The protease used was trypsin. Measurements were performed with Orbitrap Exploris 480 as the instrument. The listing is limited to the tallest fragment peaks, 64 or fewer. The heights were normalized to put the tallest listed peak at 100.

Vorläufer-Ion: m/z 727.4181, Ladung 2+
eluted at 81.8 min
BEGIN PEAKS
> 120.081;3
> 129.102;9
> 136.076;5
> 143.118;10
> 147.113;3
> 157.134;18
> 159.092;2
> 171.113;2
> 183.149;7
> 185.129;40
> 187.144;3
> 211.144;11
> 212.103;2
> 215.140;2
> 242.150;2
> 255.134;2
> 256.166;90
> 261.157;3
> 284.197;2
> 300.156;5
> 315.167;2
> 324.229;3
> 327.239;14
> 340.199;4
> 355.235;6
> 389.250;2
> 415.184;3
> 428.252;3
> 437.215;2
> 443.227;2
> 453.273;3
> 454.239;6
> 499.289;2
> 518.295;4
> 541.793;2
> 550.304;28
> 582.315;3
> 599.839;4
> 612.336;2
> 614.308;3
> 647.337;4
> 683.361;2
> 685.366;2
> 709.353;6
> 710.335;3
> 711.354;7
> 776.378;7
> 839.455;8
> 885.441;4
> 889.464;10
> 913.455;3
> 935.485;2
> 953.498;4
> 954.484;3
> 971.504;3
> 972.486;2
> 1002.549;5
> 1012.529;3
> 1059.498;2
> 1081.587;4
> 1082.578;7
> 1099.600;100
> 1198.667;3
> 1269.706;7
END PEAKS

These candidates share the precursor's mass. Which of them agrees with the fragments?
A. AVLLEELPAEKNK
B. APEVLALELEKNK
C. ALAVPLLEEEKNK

C fits best. Tally of matched b and y ions: 6 for A, 4 for B and 16 for C.

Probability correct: 0.99
Assignments:
y1-H2O	129.102
int AV-CO	143.118
y1	147.113
a2	157.134
int AV	171.113
int PL-CO	183.149
b2	185.129
int PL	211.144
b3	256.166
y2	261.157
int LAV	284.197
int PLL	324.229
a4	327.239
b4	355.235
y3	389.250
int PLLE	453.273
y4	518.295
y9-NH3 2+	541.793
y9 2+	550.304
int PLLEE	582.315
y10 2+	599.839
y5	647.337
int PLLEEE	711.354
y6	776.378
y7	889.464
y8	1002.549
y9-H2O	1081.587
y9-NH3	1082.578
y9	1099.600
y10	1198.667
y11	1269.706